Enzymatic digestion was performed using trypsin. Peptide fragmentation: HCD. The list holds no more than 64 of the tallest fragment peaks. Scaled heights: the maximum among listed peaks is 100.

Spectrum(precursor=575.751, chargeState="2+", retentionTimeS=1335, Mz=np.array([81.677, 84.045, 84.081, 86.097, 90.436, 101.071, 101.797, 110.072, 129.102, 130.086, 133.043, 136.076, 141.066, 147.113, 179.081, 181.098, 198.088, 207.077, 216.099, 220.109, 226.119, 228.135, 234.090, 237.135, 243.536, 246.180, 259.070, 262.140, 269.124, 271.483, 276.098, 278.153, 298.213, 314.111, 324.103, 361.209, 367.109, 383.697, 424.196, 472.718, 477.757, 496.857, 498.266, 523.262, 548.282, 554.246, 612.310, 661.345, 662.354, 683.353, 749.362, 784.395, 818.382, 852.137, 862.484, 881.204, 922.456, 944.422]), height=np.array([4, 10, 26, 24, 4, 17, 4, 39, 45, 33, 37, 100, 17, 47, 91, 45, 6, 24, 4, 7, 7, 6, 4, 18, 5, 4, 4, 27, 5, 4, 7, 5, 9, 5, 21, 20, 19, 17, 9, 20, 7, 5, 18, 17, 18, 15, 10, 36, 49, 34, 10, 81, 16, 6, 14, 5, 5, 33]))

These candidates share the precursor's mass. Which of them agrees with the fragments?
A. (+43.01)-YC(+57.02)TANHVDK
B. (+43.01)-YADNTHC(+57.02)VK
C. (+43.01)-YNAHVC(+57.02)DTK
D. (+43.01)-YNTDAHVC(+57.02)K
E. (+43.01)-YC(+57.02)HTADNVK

Which one? A, (+43.01)-YC(+57.02)TANHVDK. The matched b and y ions number 11 for A, 5 for B, 4 for C, 4 for D and 7 for E.

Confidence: firm, 99%
Fragment ions:
mz,ion
147.113,y1
262.140,y2
361.209,y3
498.266,y4
612.310,y5
683.353,y6
784.395,y7
944.422,y8
472.718,y8++
207.077,b1
367.109,b2
129.102,y1-H2O
130.086,y1-NH3
383.697,y7-H2O++
179.081,a1
237.135,int(HV)
424.196,int(TANH)
84.081,Imm-K-NH3
110.072,Imm-H
133.043,Imm-C(cam)
136.076,Imm-Y